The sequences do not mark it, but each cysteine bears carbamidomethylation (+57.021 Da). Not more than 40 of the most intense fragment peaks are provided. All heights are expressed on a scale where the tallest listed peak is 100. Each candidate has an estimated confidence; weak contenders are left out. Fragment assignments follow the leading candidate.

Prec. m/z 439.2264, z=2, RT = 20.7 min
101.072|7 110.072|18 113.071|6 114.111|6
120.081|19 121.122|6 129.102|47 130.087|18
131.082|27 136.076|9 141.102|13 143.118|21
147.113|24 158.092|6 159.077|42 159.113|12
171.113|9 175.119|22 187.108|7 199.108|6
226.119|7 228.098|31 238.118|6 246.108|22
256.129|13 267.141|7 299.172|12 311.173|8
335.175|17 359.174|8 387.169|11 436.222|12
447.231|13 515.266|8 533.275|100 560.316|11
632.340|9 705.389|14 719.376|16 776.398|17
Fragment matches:
147.113  y1 +K
335.175  y3 +GM
436.222  y4 +T
533.275  y5 +P
267.141  y5^2+
632.340  y6 +V
719.376  y7 +S
776.398  y8 +G
159.077  b2 +TG
246.108  b3 +S
129.102  y1-18
130.087  y1-17
515.266  y5-18
228.098  b3-18
131.082  a2
159.113  internal SV-28
171.113  internal PT-28
187.108  internal SV
199.108  internal PT
238.118  internal PTG-18
256.129  internal PTG
387.169  internal PTGM
Potential peptides:
  TGSVPTGMK: 99%
Chemical formula: C36H64N10O13S | Calculated monoisotopic mass: 876.4375 Da | Precursor mass error: +0.8 ppm | Bond coverage: 7 of 8 | Protein: 4-trimethylaminobutyraldehyde dehydrogenase (ALDH9A1, P49189) | Location: 231-239 | Neutral mass: 876.438 Da

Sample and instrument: Sample species: Homo sapiens. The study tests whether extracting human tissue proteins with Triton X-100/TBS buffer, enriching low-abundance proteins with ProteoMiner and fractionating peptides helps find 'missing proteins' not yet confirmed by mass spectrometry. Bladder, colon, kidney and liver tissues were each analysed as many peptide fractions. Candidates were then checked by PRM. Recorded for this sample: material: liver tissue; method: LC-MS/MS, Q Exactive HF. Note that fragmentation was by HCD.